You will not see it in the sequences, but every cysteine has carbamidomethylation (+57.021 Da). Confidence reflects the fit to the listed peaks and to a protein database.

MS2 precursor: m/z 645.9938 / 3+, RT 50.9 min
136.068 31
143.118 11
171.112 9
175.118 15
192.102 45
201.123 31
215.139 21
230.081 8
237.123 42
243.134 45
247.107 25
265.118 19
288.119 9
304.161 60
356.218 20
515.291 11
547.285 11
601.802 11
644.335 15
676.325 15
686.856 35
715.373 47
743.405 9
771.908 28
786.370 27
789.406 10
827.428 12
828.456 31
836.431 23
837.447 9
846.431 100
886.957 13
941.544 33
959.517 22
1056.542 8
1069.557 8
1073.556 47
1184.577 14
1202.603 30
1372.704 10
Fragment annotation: 175.118 [y1+] | 304.161 [y2+] | 547.285 [y4+] | 676.325 [y5+] | 789.406 [y6+] | 846.431 [y7+] | 959.517 [y8+] | 1073.556 [y9+] | 1202.603 [y10+] | 601.802 [y10++] | 1372.704 [y12+] | 686.856 [y12++] | 743.405 [y13++] | 771.908 [y14++] | 836.431 [y15++] | 886.957 [y16++] | 265.118 [b2+] | 827.428 [y15-H2O++] | 247.107 [b2-H2O+] | 237.123 [a2+] | 143.118 [internal GL-CO] | 171.112 [internal GL] | 215.139 [internal LE-CO] | 243.134 [internal LE] | 288.119 [internal TEG]
Potential peptides:
* YTEGLGLENIGLEKDER (99%)
Modified residues: none; Precursor mass error: +0.5 ppm; Bond coverage: 14 of 16; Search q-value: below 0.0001; Protein: Dihydrolipoyl dehydrogenase (SMACR_08297, A0A8S8ZJB7); Location: 314-330; Precursor neutral mass: 1934.960 Da; Order not shown by the fragments: G6-L7, K14-D15

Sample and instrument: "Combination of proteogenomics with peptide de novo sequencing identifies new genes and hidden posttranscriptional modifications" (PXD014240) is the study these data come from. organism=Sordaria macrospora. Conditions of this sample: strain: R19027 (wild type); genotype: wild type; genome: PRJNA391581; material: mycelium; time: 7 days; medium: BMM liquid medium; method: trypsin digestion, pH 8. Digested with trypsin.